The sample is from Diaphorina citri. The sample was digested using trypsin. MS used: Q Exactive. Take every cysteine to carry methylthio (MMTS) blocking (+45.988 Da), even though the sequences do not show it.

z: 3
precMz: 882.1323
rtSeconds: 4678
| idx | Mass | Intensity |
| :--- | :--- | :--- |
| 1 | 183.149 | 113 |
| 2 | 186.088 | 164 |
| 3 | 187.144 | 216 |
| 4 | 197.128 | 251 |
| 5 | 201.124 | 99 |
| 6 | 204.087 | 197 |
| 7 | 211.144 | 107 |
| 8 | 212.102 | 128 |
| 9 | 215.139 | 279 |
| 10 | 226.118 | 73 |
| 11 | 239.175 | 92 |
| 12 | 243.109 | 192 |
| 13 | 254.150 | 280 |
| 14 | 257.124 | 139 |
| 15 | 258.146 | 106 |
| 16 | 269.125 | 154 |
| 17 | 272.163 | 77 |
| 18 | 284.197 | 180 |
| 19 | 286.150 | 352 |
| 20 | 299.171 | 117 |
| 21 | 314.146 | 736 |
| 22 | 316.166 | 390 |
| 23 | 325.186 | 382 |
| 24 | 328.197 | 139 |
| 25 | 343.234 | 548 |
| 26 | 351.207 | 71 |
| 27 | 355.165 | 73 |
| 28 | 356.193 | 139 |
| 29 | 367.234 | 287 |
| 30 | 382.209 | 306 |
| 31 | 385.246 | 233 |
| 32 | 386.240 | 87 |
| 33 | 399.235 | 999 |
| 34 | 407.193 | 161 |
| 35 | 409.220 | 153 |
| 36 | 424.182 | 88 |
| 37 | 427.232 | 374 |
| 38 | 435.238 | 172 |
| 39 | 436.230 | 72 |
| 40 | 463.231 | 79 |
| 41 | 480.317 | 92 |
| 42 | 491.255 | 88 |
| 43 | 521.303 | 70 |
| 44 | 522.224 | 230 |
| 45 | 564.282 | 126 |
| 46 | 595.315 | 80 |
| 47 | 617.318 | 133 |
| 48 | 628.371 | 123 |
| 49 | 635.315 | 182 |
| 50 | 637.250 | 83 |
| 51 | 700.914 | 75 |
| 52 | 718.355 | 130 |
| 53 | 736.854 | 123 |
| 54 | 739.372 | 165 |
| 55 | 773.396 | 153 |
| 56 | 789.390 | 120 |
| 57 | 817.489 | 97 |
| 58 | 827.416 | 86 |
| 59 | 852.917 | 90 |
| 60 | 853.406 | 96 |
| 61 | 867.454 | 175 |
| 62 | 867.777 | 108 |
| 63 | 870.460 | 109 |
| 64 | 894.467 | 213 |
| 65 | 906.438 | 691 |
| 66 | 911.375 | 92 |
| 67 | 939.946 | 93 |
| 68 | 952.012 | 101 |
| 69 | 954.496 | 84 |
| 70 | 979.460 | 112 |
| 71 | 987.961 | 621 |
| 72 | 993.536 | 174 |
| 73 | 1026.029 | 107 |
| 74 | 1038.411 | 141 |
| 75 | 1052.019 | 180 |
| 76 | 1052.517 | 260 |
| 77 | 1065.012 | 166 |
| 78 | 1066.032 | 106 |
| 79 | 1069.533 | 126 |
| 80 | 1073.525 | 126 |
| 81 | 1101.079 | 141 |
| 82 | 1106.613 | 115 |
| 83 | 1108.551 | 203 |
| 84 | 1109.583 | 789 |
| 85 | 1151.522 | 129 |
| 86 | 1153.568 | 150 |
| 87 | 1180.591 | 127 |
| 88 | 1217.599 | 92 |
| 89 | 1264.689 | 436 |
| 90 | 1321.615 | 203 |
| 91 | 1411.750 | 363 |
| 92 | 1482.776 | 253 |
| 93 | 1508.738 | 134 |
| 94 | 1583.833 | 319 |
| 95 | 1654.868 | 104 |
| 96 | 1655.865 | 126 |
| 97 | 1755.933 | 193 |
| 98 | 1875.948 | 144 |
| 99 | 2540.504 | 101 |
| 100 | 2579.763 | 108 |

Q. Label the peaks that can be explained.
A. 186.088 (b3); 243.109 (int GGAG); 254.150 (int GTL-H2O); 257.124 (b4); 272.163 (int GTL); 286.150 (a5); 299.171 (int GAGI); 314.146 (b5); 316.166 (int PAF); 343.234 (y3); 399.235 (a6); 409.220 (b6-H2O); 427.232 (b6); 463.231 (int PAFF); 564.282 (int PAFFT); 595.315 (b8); 628.371 (y6); 635.315 (int PAFFTA); 894.467 (y8); 952.012 (y18^2+); 993.536 (y9); 1101.079 (y21-NH3^2+); 1106.613 (y10); 1109.583 (y21^2+); 1264.689 (y12); 1411.750 (y13); 1482.776 (y14); 1583.833 (y15); 1654.868 (y16); 1655.865 (y16 13C); 1755.933 (y17)

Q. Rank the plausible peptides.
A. {"AGGAGIPAFFTATAFGTLVHEGEVPVK": "99%"}